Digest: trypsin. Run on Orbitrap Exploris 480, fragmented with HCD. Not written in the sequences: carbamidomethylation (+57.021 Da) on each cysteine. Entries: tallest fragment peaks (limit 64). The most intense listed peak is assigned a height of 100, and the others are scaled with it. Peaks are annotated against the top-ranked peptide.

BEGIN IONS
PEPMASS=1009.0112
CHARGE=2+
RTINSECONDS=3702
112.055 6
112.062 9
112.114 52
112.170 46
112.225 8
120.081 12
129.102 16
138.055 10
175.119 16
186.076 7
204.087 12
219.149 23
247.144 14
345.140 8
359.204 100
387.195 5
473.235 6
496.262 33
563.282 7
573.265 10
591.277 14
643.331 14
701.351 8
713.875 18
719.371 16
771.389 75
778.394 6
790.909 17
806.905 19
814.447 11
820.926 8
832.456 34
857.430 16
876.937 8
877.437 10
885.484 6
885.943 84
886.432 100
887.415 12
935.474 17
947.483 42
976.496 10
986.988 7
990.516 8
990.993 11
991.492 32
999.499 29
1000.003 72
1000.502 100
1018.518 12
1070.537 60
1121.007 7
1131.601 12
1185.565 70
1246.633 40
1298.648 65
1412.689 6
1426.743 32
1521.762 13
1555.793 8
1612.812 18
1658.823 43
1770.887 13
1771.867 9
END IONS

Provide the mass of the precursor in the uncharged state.
The neutral mass is 2016.008 Da, from (m/z − 1.00728) × 2.

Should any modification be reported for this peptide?
Nope.

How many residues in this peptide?
18 residues in total.

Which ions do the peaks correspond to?
y1 = 175.12, y3 = 359.20, y4 = 496.26, y5 = 643.33, y6 = 771.39, y8 = 999.50, y9 = 1070.54, y10 = 1185.57, y11 = 1298.65, y12 = 1426.74, y12^2 = 713.88, y13 = 1555.79, y13^2 = 778.39, y14 = 1612.81, y14^2 = 806.91, y15^2 = 857.43, y16 = 1770.89, y16^2 = 885.94, y17^2 = 935.47, b2 = 247.14, b6 = 591.28, b7 = 719.37, b8 = 832.46, b9 = 947.48, b10 = 1018.52, b11 = 1131.60, b12 = 1246.63, b14 = 1521.76, b15 = 1658.82, y16-18^2 = 876.94, b6-18 = 573.27, b8-18 = 814.45, a2 = 219.15, a6 = 563.28, p-18^2 = 1000.00, p-17^2 = 1000.50, GTGE internal = 345.14, imm(F) = 120.08, y16-18^2 13C = 877.44

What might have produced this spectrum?
FVGTGEKLDAIDQFHPSR (0.99)

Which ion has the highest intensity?
The ion observed at m/z 359.204 is y3. It represents the last 3 residues (PSR), charge 1+.

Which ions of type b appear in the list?
b2, b6, b7, b8, b9, b10, b11, b12, b14 and b15.